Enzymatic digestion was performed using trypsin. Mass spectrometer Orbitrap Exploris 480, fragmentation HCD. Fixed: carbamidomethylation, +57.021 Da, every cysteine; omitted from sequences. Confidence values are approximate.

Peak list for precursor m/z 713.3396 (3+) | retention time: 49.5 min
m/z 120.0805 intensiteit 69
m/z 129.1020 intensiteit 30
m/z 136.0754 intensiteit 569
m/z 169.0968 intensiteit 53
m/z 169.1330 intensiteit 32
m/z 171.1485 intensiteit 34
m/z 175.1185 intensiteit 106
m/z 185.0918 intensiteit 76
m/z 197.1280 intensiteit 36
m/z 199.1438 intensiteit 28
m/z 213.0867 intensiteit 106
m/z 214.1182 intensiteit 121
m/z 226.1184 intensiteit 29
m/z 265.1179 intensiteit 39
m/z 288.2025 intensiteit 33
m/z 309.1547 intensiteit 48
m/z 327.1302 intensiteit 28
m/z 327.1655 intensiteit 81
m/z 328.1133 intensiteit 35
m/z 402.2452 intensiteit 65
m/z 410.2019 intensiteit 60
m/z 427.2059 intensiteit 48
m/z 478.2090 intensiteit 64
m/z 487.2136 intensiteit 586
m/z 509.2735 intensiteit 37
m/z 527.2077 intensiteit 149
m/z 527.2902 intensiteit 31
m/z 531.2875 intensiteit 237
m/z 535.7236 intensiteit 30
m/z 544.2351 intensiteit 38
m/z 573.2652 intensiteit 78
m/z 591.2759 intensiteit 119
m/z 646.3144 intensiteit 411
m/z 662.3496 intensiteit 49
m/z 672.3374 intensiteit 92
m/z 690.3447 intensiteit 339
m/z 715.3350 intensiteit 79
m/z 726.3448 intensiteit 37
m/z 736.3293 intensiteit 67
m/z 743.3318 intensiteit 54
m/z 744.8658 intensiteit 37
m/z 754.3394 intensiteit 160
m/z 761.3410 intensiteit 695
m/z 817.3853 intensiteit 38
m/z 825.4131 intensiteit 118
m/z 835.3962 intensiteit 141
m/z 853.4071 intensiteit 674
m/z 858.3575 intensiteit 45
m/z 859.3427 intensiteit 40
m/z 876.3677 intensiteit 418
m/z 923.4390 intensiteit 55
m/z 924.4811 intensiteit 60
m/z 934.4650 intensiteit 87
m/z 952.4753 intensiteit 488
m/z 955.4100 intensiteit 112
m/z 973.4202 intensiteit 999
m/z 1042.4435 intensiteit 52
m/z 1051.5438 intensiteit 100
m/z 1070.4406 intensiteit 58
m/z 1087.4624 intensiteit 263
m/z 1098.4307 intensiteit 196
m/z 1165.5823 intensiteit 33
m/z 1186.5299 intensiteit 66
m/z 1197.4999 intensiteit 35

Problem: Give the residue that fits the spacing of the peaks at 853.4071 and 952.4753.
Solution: gap=99.0682; residue=valine (V); residue mass=99.0684

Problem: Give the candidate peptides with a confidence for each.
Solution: VPAGTTYYVVNPDN[Deamidated]DENLR
Confidence: almost certain, 98%
Other possibilities: none in contention

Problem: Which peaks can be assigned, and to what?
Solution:
m/z 136.0754: immonium Y
m/z 169.0968: int. PA
m/z 169.1330: a2
m/z 171.1485: int. VV-CO
m/z 175.1185: y1
m/z 185.0918: int. PD-CO
m/z 197.1280: b2
m/z 199.1438: int. VV
m/z 213.0867: int. PD
m/z 214.1182: int. VN
m/z 226.1184: int. PAG
m/z 265.1179: int. TY
m/z 288.2025: y2
m/z 327.1302: int. NPD
m/z 327.1655: int. PAGT
m/z 328.1133: int. PDN[Deamidated]
m/z 402.2452: y3
m/z 478.2090: y8-H2O 2+
m/z 487.2136: y8 2+
m/z 509.2735: b6-H2O
m/z 531.2875: y4
m/z 535.7236: y9-NH3 2+
m/z 544.2351: y9 2+
m/z 591.2759: int. PAGTTY
m/z 646.3144: y5
m/z 662.3496: a7
m/z 672.3374: b7-H2O
m/z 690.3447: b7
m/z 743.3318: y6-H2O
m/z 761.3410: y6
m/z 825.4131: a8
m/z 835.3962: b8-H2O
m/z 853.4071: b8
m/z 858.3575: y7-H2O
m/z 859.3427: y7-NH3
m/z 876.3677: y7
m/z 924.4811: a9
m/z 934.4650: b9-H2O
m/z 952.4753: b9
m/z 955.4100: y8-H2O
m/z 973.4202: y8
m/z 1051.5438: b10
m/z 1070.4406: y9-NH3
m/z 1087.4624: y9
m/z 1165.5823: b11
m/z 1186.5299: y10

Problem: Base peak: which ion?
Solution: The peak at m/z 973.4202 is assigned to y8, which represents the last 8 residues (PDNDENLR), charge 1+.

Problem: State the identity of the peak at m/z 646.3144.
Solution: That's y5 at m/z 646.3144, in other words the last 5 residues (DENLR), charge 1+.